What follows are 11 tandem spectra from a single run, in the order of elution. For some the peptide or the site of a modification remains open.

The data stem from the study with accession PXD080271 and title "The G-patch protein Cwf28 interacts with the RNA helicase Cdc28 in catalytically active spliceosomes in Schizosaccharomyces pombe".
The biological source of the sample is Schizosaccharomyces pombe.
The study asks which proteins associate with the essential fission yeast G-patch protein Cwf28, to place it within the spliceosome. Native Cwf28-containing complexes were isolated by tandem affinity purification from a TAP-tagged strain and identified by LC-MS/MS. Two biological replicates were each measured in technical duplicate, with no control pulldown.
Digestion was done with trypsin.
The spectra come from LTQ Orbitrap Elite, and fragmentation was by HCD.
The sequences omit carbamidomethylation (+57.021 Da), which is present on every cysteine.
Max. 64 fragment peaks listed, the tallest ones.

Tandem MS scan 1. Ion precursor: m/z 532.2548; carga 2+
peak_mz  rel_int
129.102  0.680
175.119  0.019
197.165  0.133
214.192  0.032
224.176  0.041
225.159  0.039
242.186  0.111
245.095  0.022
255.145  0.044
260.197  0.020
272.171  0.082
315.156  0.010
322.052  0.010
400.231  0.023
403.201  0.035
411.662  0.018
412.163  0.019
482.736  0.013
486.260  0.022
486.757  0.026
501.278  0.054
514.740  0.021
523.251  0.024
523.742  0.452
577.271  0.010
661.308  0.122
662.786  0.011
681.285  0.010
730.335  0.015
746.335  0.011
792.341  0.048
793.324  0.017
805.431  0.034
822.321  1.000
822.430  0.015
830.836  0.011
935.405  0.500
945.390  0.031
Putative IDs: {"KICCTQ(deam)PR": "likely, 75%", "none of these": "long shot, 25%"}
Labelled peaks: 175.119 = y1 | 214.192 = a2 | 224.176 = b2-H2O | 225.159 = b2-NH3 | 242.186 = b2 | 255.145 = y2-NH3 | 272.171 = y2 | 411.662 = y6^2 | 523.251 = parent-H2O^2 | 523.742 = parent-NH3^2 | 792.341 = b6 | 822.321 = y6 | 935.405 = y7

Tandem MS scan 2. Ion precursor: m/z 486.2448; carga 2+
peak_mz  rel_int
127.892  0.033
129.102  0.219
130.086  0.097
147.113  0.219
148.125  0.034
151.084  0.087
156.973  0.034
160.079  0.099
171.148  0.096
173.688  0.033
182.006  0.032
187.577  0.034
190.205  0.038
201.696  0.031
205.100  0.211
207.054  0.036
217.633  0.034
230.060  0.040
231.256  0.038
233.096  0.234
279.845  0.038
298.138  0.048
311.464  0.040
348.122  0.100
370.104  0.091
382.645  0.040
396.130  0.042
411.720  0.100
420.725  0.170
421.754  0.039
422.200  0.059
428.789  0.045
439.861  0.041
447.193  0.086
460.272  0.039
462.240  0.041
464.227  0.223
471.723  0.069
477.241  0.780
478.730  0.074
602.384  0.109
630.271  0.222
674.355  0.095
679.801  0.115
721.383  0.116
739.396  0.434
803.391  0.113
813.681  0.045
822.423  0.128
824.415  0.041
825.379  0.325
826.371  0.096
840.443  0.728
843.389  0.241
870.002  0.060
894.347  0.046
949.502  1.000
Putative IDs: {"MTDVKVEK with a sodium ion in place of a proton (+21.982 Da); the site is not settled": "very likely, 90%"}
Labelled peaks: 129.102 = y1-H2O | 130.086 = y1-NH3 | 147.113 = y1 | 205.100 = a2 | 233.096 = b2 | 298.138 = y2 | 348.122 = b3 | 411.720 = y7-H2O^2 | 420.725 = y7^2 | 447.193 = b4 | 477.241 = parent-H2O^2 | 674.355 = b6 | 721.383 = y6-H2O | 739.396 = y6 | 825.379 = b7 | 840.443 = y7

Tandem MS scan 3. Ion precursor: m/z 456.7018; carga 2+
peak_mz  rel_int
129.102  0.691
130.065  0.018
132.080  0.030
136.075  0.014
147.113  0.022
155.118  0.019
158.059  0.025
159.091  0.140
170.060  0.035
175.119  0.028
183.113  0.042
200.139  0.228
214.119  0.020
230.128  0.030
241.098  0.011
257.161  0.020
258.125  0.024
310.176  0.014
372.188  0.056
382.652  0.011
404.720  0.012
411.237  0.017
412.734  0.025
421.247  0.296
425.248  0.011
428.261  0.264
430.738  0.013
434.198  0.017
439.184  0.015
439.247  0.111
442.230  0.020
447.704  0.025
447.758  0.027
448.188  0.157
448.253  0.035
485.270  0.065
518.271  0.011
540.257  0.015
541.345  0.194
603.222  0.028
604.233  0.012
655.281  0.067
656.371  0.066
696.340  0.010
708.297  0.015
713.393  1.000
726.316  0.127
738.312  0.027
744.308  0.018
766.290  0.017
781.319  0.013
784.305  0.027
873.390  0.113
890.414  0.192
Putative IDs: {"WADAHYK plus a sodium ion in place of a proton (+21.982 Da), site not determined": "likely, 75%", "none of these": "long shot, 25%"}
Labelled peaks: 129.102 = y1-H2O | 136.075 = immonium Y | 147.113 = y1 | 159.091 = immonium W | 230.128 = a2 | 258.125 = b2 | 310.176 = y2 | 447.704 = parent-H2O^2 | 448.188 = parent-NH3^2 | 518.271 = y4 | 603.222 = b5 | 655.281 = y5 | 708.297 = y6-H2O | 726.316 = y6 | 766.290 = b6

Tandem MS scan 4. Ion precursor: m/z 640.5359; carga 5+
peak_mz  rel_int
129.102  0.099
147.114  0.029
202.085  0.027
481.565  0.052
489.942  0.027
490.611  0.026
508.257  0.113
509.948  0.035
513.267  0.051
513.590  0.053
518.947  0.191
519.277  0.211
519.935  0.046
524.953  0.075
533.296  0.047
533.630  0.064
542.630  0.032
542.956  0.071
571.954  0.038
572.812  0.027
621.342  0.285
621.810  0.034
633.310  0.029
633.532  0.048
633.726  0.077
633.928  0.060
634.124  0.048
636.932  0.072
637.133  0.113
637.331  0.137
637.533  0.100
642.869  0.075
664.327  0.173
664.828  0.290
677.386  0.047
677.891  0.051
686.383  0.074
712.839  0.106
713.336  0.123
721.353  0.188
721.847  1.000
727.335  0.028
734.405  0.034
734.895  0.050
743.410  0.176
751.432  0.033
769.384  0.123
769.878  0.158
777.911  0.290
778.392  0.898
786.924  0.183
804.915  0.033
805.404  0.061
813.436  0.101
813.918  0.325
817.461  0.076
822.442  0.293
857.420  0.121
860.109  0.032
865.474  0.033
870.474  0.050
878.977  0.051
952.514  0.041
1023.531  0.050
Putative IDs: not identified

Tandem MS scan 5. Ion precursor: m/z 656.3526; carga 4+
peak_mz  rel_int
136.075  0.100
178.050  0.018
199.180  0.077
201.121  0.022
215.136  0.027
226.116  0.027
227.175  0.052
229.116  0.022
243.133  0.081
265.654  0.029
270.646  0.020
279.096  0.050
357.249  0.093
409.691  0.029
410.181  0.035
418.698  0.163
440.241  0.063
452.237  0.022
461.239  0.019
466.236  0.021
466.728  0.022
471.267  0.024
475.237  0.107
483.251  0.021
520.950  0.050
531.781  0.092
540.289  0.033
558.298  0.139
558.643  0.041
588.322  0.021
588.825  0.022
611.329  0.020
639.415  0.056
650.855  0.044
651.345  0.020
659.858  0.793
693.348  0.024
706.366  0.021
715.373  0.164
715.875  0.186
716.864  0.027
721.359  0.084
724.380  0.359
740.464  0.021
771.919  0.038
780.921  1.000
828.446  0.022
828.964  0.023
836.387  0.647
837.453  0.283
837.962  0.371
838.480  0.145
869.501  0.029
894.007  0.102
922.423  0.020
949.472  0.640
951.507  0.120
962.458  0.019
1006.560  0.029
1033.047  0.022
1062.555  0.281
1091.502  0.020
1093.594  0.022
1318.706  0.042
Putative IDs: {"RLNSSYDLLIEPQSHETPGKPLK": "near certain, 99%"}
Elemental formula: C116H188N32O37 | Residues whose order the peaks leave open: R1-S4, P18-K20, P21-K23
Labelled peaks: 136.075 = immonium Y | 199.180 = int LL-CO | 201.121 = int DL-CO | 215.136 = int IE-CO | 226.116 = int PQ | 227.175 = int LL | 229.116 = int DL | 243.133 = int IE | 270.646 = b5-H2O^2 | 279.096 = int YD | 357.249 = y3 | 409.691 = b7-H2O^2 | 410.181 = b7-NH3^2 | 418.698 = b7^2 | 440.241 = y12^3 | 466.236 = b8-H2O^2 | 466.728 = b8-NH3^2 | 471.267 = b4 | 475.237 = b8^2 | 483.251 = y13^3 | 520.950 = y14^3 | 531.781 = b9^2 | 540.289 = b5-H2O | 558.298 = b5 | 558.643 = y15^3 | 588.322 = b10^2 | 588.825 = b10^2 M+1 | 611.329 = y11^2 | 639.415 = y6 | 650.855 = y12-H2O^2 | 651.345 = y12-NH3^2 | 659.858 = y12^2 | 715.373 = y13-H2O^2 | 715.875 = y13-H2O^2 M+1 | 721.359 = b6 | 724.380 = y13^2 | 740.464 = y7 | 771.919 = y14-H2O^2 | 780.921 = y14^2 | 828.446 = y15-H2O^2 | 836.387 = b7 | 837.453 = y15^2 | 837.962 = y15^2 M+1 | 869.501 = y8 | 894.007 = y16^2 | 949.472 = b8 | 951.507 = y17^2 | 1006.560 = y9 | 1033.047 = y18^2 | 1062.555 = b9 | 1093.594 = y10 | 1318.706 = y12

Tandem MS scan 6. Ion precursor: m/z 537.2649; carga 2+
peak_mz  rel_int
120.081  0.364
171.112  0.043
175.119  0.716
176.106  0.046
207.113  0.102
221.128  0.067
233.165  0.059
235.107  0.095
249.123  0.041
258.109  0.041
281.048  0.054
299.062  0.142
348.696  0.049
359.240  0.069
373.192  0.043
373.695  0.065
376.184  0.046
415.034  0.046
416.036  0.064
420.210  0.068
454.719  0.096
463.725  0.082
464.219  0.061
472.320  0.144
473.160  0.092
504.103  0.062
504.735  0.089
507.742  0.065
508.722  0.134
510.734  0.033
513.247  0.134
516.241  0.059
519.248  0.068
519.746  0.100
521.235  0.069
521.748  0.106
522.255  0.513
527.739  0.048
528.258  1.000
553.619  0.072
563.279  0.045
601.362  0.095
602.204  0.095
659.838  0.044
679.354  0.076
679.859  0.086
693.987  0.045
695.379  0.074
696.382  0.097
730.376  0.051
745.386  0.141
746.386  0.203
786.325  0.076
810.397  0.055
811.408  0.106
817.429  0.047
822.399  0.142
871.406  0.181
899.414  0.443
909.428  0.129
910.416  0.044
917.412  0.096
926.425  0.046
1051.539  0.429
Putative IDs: {"FSSEELALR with a sodium ion in place of a proton (+21.982 Da) (unlocalised)": "very likely, 90%"}
Labelled peaks: 120.081 = immonium F | 175.119 = y1 | 207.113 = a2 | 235.107 = b2 | 359.240 = y3 | 420.210 = y7^2 | 454.719 = y8-H2O^2 | 463.725 = y8^2 | 472.320 = y4 | 473.160 = b4 | 528.258 = parent-H2O^2 | 601.362 = y5 | 602.204 = b5 | 786.325 = b7 | 822.399 = y7-NH3 | 899.414 = b8 | 909.428 = y8-NH3

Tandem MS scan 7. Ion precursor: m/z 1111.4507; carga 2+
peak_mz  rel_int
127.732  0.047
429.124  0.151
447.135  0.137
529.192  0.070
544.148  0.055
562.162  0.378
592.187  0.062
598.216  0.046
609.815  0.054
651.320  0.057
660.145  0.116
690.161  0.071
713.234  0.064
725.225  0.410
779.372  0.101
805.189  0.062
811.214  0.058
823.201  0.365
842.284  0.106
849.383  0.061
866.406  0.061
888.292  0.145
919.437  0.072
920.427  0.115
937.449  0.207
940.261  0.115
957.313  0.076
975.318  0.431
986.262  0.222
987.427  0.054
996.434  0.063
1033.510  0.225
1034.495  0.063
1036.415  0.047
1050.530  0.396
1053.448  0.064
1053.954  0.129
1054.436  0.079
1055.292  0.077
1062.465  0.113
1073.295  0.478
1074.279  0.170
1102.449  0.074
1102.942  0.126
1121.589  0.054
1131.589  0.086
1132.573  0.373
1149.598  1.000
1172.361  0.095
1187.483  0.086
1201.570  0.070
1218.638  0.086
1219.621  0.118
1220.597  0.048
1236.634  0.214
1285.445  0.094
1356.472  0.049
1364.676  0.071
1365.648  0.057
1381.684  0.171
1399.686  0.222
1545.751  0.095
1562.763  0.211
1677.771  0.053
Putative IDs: {"QAVHTNQSALVSYYDS(ph)DED": "very likely, 95%"}
Elemental formula: C90H133N24O40P | Residues whose order the peaks leave open: Q1-N6, S16-D19
Labelled peaks: 447.135 = y4-H3PO4 | 529.192 = int SYYD | 562.162 = y5-H3PO4 | 609.815 = b12-H2O^2 | 651.320 = b6 | 660.145 = y5 | 725.225 = y6-H3PO4 | 779.372 = b7 | 805.189 = y6-H2O | 823.201 = y6 | 849.383 = b8-NH3 | 866.406 = b8 | 888.292 = y7-H3PO4 | 919.437 = b9-H2O | 920.427 = b9-NH3 | 937.449 = b9 | 975.318 = y8-H3PO4 | 986.262 = y7 | 1033.510 = b10-NH3 | 1036.415 = b18-NH3^2 | 1050.530 = b10 | 1055.292 = y8-H2O | 1062.465 = parent-H3PO4^2 | 1073.295 = y8 | 1102.449 = parent-H2O^2 | 1102.942 = parent-NH3^2 | 1131.589 = b11-H2O | 1132.573 = b11-NH3 | 1149.598 = b11 | 1172.361 = y9 | 1187.483 = y10-H3PO4 | 1219.621 = b12-NH3 | 1236.634 = b12 | 1285.445 = y10 | 1356.472 = y11 | 1381.684 = b13-H2O | 1399.686 = b13 | 1545.751 = b14-NH3 | 1562.763 = b14 | 1677.771 = b15

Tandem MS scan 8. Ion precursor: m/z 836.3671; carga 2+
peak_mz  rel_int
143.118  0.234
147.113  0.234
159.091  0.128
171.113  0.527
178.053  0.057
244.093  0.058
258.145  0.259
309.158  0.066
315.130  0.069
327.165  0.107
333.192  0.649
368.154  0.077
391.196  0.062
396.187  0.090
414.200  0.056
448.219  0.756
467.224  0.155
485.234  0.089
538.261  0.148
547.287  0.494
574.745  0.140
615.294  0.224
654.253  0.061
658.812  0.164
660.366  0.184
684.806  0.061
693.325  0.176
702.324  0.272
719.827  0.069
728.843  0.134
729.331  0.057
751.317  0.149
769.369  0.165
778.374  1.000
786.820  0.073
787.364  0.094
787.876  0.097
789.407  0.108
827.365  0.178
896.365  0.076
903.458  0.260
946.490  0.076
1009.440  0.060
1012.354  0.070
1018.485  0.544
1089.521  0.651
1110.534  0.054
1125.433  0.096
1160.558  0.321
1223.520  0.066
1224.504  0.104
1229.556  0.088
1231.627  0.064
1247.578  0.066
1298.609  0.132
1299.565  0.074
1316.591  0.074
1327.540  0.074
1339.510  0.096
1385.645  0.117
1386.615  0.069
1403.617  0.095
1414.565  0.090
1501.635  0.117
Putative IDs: {"VASSS(ph)AADNEIVDWK": "toss-up, 55%", "VASS(ph)SAADNEIVDWK": "toss-up, 45%"}
The peaks do not settle the modification site.
Labelled peaks (first sequence): 143.118 = a2 | 147.113 = y1 | 159.091 = immonium W | 171.113 = b2 | 244.093 = int NE | 258.145 = b3 | 327.165 = b4-H2O | 333.192 = y2 | 414.200 = b5-H3PO4 | 448.219 = y3 | 485.234 = b6-H3PO4 | 547.287 = y4 | 615.294 = y11-H3PO4^2 | 654.253 = b7 | 658.812 = y12-H3PO4^2 | 660.366 = y5 | 702.324 = y13-H3PO4^2 | 751.317 = y13^2 | 786.820 = y14^2 | 787.364 = parent-H3PO4^2 | 789.407 = y6 | 827.365 = parent-H2O^2 | 903.458 = y7 | 1012.354 = b10 | 1018.485 = y8 | 1089.521 = y9 | 1125.433 = b11 | 1160.558 = y10 | 1224.504 = b12 | 1229.556 = y11-H3PO4 | 1316.591 = y12-H3PO4 | 1327.540 = y11 | 1403.617 = y13-H3PO4 | 1414.565 = y12 | 1501.635 = y13

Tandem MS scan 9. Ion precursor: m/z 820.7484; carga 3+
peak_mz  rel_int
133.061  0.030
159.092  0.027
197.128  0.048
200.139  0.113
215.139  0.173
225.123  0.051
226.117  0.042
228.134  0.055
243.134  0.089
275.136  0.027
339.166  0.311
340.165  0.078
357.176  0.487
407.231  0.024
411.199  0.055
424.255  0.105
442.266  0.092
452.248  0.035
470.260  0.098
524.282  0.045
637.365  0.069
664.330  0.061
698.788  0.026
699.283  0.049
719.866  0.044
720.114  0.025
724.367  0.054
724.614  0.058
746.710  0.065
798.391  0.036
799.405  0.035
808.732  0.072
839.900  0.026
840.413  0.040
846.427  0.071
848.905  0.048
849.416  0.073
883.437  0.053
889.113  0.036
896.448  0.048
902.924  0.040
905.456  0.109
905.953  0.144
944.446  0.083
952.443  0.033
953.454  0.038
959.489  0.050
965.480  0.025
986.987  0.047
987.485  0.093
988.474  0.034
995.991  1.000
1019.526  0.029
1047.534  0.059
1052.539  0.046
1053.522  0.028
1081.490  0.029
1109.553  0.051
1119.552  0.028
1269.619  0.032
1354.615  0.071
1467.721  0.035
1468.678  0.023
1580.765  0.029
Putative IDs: {"EINIPQNALISWHPEHANTLY": "very likely, 90%"}
Elemental formula: C112H166N30O33 | Residues whose order the peaks leave open: E1-I2, P5-Q6, N7-I10, S11-H13, P14-Y21
Labelled peaks: 159.092 = immonium W | 200.139 = int IN-CO | 215.139 = a2 | 225.123 = b2-H2O | 226.117 = int PQ | 228.134 = int IN | 243.134 = b2 | 339.166 = b3-H2O | 357.176 = b3 | 411.199 = int PQNA | 442.266 = a4 | 452.248 = b4-H2O | 470.260 = b4 | 524.282 = int PQNAL | 637.365 = int PQNALI | 883.437 = y15^2 | 944.446 = y8 | 986.987 = y17-H2O^2 | 987.485 = y17-NH3^2 | 995.991 = y17^2 | 1052.539 = y18^2 | 1109.553 = y19^2 | 1354.615 = y11

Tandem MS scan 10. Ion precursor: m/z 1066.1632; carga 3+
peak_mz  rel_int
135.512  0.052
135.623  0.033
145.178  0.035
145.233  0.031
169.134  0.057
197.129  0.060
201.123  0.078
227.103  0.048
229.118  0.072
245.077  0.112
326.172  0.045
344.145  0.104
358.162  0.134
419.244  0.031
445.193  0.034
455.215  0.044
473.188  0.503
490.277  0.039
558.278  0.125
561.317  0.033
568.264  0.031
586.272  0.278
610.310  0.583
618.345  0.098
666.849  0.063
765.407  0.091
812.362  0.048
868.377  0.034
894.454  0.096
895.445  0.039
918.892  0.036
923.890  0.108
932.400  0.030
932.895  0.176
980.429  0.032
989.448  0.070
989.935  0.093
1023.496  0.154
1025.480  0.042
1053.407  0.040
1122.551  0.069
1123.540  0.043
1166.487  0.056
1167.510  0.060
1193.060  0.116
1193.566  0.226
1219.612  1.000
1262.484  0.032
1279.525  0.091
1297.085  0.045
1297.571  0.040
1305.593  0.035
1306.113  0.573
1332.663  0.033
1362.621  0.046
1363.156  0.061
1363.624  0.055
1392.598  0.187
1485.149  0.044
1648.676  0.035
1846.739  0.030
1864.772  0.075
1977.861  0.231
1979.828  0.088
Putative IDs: {"DIDELPEPSN(deam)MKDYSEIPVEEFGAAMLR": "very likely, 85%", "none of these": "long shot, 15%"}
Elemental formula: C139H214N32O50S2 | Residues whose order the peaks leave open: D1-I2, P6-E7, P8-Y14, M26-R28
Labelled peaks: 169.134 = int PV-CO | 197.129 = int PV | 201.123 = a2 | 227.103 = int PE | 229.118 = b2 | 245.077 = int DE | 326.172 = int PVE | 344.145 = b3 | 358.162 = int IDE | 419.244 = y3 | 445.193 = a4 | 455.215 = int DELP | 473.188 = b4 | 490.277 = y4 | 558.278 = a5 | 561.317 = y5 | 568.264 = b5-H2O | 586.272 = b5 | 610.310 = y11^2 | 618.345 = y6 | 666.849 = y12^2 | 765.407 = y7 | 812.362 = b7 | 868.377 = b15^2 | 894.454 = y8 | 923.890 = b16-H2O^2 | 932.895 = b16^2 | 980.429 = b17-H2O^2 | 989.448 = b17^2 | 1023.496 = y9 | 1122.551 = y10 | 1193.060 = y21^2 | 1193.566 = y21^2 M+1 | 1219.612 = y11 | 1297.085 = y23-H2O^2 | 1297.571 = y23-NH3^2 | 1306.113 = y23^2 | 1648.676 = b14 | 1846.739 = b16-H2O | 1864.772 = b16 | 1977.861 = b17

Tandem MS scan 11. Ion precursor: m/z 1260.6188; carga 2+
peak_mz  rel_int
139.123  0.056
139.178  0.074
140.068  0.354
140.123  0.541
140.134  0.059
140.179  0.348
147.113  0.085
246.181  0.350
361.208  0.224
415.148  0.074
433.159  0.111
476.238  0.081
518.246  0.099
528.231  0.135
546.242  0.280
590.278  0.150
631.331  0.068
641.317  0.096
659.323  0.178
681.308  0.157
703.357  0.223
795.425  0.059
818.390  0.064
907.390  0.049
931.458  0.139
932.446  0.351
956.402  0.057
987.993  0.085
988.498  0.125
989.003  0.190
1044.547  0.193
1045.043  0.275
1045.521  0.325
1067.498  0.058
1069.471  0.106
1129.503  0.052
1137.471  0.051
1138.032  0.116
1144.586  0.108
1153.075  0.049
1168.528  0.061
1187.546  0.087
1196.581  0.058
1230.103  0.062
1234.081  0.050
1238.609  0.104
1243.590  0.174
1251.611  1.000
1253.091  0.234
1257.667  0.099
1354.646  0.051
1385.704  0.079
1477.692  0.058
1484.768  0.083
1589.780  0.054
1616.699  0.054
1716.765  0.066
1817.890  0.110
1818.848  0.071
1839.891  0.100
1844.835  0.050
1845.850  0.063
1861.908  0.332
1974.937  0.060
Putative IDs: {"ESTDILPEEVQLVLNDLNDDVK + a sodium ion in place of a proton (+21.982 Da) (site open)": "very likely, 90%"}
Labelled peaks: 147.113 = y1 | 246.181 = y2 | 361.208 = y3 | 415.148 = b4-H2O | 433.159 = b4 | 476.238 = y4 | 518.246 = a5 | 528.231 = b5-H2O | 546.242 = b5 | 590.278 = y5 | 631.331 = a6 | 641.317 = b6-H2O | 659.323 = b6 | 703.357 = y6 | 818.390 = y7 | 907.390 = b8 | 931.458 = y16^2 | 932.446 = y8 | 987.993 = y17^2 | 988.498 = y17^2 M+1 | 989.003 = y17^2 M+2 | 1044.547 = y18^2 | 1045.043 = y18^2 M+1 | 1045.521 = y9 | 1144.586 = y10 | 1251.611 = parent-H2O^2 | 1257.667 = y11 | 1385.704 = y12 | 1484.768 = y13 | 1817.890 = b16 | 1861.908 = y16